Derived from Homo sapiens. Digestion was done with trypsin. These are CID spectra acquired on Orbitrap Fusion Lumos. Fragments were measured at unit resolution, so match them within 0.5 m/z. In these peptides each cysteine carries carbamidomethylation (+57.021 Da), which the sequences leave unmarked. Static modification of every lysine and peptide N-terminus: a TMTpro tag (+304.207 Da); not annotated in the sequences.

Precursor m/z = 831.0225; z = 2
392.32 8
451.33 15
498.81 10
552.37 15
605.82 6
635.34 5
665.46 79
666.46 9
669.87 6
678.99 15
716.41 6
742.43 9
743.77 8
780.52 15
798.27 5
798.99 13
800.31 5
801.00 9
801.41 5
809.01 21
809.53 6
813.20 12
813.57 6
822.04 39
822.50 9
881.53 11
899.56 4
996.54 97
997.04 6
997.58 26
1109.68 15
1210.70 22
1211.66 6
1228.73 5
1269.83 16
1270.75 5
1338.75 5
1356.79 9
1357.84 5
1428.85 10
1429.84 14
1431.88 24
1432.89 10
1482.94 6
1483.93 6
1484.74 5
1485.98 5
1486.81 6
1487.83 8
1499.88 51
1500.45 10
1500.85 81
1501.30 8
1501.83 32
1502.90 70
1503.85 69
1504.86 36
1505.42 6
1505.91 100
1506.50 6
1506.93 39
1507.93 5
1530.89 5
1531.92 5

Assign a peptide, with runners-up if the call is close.
SGKDLTK
Probability: 99%

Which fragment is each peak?
| m/z | ion |
|---|---|
| 392.32 | b1 |
| 451.33 | y1 |
| 498.81 | b4^2 |
| 552.37 | y2 |
| 605.82 | b6^2 |
| 635.34 | y6^2 |
| 665.46 | y3 |
| 666.46 | y3 M+1 |
| 780.52 | y4 |
| 822.04 | p-H2O^2 |
| 881.53 | b3 |
| 996.54 | b4 |
| 1109.68 | b5 |
| 1210.70 | b6 |
| 1211.66 | b6 M+1 |
| 1269.83 | y6 |
| 1270.75 | y6 M+1 |

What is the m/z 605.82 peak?
m/z 605.82, ion b6^2, the first 6 residues (SGKDLT), charge 2+.

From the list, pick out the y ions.
y1, y2, y3, y4 and y6.